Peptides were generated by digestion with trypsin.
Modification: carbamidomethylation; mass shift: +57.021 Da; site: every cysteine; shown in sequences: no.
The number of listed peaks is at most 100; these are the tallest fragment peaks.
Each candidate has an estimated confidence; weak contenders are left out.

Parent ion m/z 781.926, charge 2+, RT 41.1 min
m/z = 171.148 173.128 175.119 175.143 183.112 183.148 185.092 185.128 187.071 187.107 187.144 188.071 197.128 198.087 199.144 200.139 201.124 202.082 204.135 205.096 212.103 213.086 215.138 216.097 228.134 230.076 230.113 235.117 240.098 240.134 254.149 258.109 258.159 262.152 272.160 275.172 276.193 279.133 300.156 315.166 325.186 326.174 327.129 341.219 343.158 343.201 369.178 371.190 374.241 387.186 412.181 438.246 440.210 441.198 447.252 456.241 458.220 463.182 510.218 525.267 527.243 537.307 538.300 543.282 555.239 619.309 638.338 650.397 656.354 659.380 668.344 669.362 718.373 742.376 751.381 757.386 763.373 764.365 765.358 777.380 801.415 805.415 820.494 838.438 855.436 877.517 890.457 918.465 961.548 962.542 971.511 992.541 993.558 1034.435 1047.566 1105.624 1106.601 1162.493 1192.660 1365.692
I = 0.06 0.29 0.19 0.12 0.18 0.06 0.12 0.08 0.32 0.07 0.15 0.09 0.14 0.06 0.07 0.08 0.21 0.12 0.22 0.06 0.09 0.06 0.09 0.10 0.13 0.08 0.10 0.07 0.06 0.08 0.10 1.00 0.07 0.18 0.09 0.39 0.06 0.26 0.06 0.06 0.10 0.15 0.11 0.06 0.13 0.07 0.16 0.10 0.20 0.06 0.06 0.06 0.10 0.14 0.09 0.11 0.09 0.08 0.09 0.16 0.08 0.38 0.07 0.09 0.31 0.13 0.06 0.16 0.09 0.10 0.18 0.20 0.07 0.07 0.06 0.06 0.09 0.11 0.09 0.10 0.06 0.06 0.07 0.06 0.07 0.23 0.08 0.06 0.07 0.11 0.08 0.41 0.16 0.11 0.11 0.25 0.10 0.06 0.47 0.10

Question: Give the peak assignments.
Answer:
204.14  y2
275.17  y3
374.24  y4
537.31  y5
820.49  y8
877.52  y9
992.54  y10
1105.62  y11
1192.66  y12
187.07  b2
258.11  b3
371.19  b4
458.22  b5
187.11  y2-NH3
240.10  b3-H2O
440.21  b5-H2O
230.11  a3
228.13  int(GGL)
230.08  int(DGG)
254.15  int(ALS-H2O)
272.16  int(ALS)
300.16  int(DAL)
341.22  int(GGLI)
387.19  int(DALS)

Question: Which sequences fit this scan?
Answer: ADALSLDGGLIYVAGK
Assignment confidence: confident, 99%

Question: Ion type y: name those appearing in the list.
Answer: y2, y3, y4, y5, y8, y9, y10, y11 and y12.